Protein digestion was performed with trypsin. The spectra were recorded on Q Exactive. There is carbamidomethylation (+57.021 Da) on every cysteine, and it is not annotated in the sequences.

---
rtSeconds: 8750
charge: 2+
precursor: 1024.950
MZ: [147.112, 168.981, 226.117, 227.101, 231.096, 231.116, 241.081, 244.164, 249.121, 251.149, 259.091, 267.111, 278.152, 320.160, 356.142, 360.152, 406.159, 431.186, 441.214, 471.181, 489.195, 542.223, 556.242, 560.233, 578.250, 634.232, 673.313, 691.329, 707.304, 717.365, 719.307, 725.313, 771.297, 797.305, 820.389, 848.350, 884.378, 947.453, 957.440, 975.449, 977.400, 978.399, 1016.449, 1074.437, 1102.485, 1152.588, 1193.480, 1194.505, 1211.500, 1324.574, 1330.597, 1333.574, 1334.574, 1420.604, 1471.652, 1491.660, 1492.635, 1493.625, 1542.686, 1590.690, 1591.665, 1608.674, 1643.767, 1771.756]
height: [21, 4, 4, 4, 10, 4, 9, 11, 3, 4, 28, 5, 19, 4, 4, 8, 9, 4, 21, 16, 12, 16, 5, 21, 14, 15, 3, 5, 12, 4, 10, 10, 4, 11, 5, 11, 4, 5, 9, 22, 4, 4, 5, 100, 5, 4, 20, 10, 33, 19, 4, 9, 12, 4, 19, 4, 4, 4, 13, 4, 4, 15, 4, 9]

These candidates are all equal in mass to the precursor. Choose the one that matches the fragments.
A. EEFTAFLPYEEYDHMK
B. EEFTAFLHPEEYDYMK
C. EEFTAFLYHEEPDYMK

B

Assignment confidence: 99%
Fragment matches: y8 = 1074.437; y9 = 1211.500; b2 = 259.091; b8 = 975.449; b5-H2O = 560.233; y1 = 147.112; y3 = 441.214; y9-H2O = 1193.480; y2 = 278.152; y11 = 1471.652; y10 = 1324.574; int. PEEYD = 634.232; b13 = 1608.674; b5 = 578.250; y12 = 1542.686; b4-H2O = 489.195; b6-H2O = 707.304; y6 = 848.350; a2 = 231.096; y5 = 719.307; b6 = 725.313; b14 = 1771.756; b3 = 406.159; b2-H2O = 241.081; b8-H2O = 957.440; a8 = 947.453; y4 = 556.242; p-NH3++ = 1016.449; b7-H2O = 820.389; int. PE = 227.101; y13 = 1643.767; int. LH = 251.149; int. PEE = 356.142; b11 = 1330.597; b13-H2O = 1590.690; y7 = 977.400; int. FTA = 320.160; int. FT = 249.121